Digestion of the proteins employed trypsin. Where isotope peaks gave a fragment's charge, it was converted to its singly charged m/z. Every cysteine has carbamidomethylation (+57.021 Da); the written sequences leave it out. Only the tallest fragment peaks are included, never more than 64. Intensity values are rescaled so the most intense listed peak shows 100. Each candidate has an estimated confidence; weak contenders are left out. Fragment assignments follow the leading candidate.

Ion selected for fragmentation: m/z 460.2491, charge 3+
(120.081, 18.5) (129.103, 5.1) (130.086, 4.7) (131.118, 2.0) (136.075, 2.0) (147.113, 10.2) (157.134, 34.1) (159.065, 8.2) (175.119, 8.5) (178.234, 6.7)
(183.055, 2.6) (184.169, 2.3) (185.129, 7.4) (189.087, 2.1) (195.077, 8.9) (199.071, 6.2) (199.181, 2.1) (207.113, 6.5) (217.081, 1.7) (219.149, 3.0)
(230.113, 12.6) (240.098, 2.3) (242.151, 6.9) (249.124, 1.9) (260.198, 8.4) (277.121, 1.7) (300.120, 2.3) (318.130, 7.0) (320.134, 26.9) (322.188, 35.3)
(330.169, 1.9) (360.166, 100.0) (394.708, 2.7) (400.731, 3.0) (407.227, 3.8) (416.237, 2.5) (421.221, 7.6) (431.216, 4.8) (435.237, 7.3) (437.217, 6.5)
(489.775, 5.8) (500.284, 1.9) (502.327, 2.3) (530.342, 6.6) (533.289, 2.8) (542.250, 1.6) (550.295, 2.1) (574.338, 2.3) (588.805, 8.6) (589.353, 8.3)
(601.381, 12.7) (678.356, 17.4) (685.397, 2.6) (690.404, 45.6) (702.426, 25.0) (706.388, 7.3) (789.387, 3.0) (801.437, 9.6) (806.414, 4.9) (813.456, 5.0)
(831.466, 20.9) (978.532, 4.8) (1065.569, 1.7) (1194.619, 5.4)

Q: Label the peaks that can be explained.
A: {"120.081": "immonium F", "129.103": "y(1)-H2O", "130.086": "y(1)-NH3", "147.113": "y(1)", "157.134": "a(2)", "185.129": "b(2)", "330.169": "internal IES", "407.227": "y(7)-H2O 2+", "416.237": "y(7) 2+", "489.775": "y(8) 2+", "530.342": "y(4)", "533.289": "y(9) 2+", "588.805": "y(10)-H2O 2+", "601.381": "y(5)", "685.397": "y(6)-NH3", "702.426": "y(6)", "813.456": "y(7)-H2O", "831.466": "y(7)", "978.532": "y(8)", "1065.569": "y(9)", "1194.619": "y(10)"}

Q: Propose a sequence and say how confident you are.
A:
1. AIESFETANLRK	99%

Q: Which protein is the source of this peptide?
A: RNA helicase (LOC118265968, A0A9R0DPA6, Spodoptera frugiperda), residues 177 to 188; it is shared, with other genes numbering 2.

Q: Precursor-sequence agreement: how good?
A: Against the calculated m/z of 460.2490, the error is +0.2 ppm.